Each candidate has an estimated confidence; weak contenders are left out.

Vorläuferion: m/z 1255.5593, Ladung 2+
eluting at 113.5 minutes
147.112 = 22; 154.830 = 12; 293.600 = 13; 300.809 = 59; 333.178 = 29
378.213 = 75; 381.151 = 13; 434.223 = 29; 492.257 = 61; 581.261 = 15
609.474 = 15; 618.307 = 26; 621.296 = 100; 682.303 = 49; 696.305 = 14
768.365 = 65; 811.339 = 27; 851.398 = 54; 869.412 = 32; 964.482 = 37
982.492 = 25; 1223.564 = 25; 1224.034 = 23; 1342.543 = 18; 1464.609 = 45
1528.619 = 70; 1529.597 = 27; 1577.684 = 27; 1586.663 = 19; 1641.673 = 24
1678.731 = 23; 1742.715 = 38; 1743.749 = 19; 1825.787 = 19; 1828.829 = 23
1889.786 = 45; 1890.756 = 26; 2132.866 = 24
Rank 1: [Formyl]-VIHNEFTLGEEC[Carbamidomethyl]ELETM[Oxidation]TGEK [high]
Modified residues: formylation on the N-terminus, carbamidomethylation on C12 and oxidation on M17 | Elemental formula: C105H164N26O41S2 | Precursor mass error: +2.1 ppm | Share of listed intensity explained: 80% | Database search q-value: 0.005 | Order taken from the database: V1-H3, G9-E10, E11-E13, G19-E20
Peak annotations: y1 147.112, y3 333.178, b3 378.213, int HNE 381.151, y4 434.223, b4 492.257, y5 581.261, y6-64 618.307, b5 621.296, y6 682.303, b6 768.365, y7 811.339, b7-18 851.398, b7 869.412, b8-18 964.482, b8 982.492, y11 1342.543, y13-64 1464.609, y13 1528.619, y14-64 1577.684, b13 1586.663, y14 1641.673, y15-64 1678.731, y15 1742.715, b15 1828.829, y16 1889.786, y18 2132.866

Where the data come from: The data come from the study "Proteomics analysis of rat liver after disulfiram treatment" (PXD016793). Sample organism: Rattus norvegicus. Sample details: strain: Sprague-Dawley; material: liver; treatment: none (standard diet alone); dose: 0 mg/kg body weight; medium: standard diet; time: 12 weeks. Proteins were cut into peptides with trypsin. The peptide ions were fragmented by HCD; the mass spectrometer was Q Exactive.